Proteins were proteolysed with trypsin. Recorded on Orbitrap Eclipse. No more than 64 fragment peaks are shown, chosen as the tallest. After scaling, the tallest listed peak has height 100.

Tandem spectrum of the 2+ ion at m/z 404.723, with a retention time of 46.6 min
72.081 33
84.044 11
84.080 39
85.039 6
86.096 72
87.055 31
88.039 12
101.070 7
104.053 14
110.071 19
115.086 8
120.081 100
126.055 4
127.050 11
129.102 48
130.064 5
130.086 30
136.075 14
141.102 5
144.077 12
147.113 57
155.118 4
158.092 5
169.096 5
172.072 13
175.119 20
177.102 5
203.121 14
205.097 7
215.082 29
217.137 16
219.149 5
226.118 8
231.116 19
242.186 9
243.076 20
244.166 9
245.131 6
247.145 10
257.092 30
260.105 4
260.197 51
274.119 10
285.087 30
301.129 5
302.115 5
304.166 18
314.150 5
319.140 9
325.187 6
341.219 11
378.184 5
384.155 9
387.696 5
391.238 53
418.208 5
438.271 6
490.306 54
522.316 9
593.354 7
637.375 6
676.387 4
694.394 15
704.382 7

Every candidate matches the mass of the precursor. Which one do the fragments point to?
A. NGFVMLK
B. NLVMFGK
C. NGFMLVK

A

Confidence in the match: 0.99
Peak annotations:
72.081 → immonium V
84.080 → immonium K-NH3
86.096 → immonium L/I
87.055 → a1+
104.053 → immonium M
120.081 → immonium F
129.102 → y1-H2O+
130.086 → y1-NH3+
144.077 → a2+
147.113 → y1+
172.072 → b2+
177.102 → internal GF-CO
203.121 → internal VM-CO
205.097 → internal GF
217.137 → internal ML-CO
219.149 → internal FV-CO
231.116 → internal VM
242.186 → y2-H2O+
245.131 → internal ML
247.145 → internal FV
260.197 → y2+
301.129 → b3-H2O+
302.115 → b3-NH3+
304.166 → internal GFV
319.140 → b3+
378.184 → internal FVM
391.238 → y3+
418.208 → b4+
490.306 → y4+
637.375 → y5+
694.394 → y6+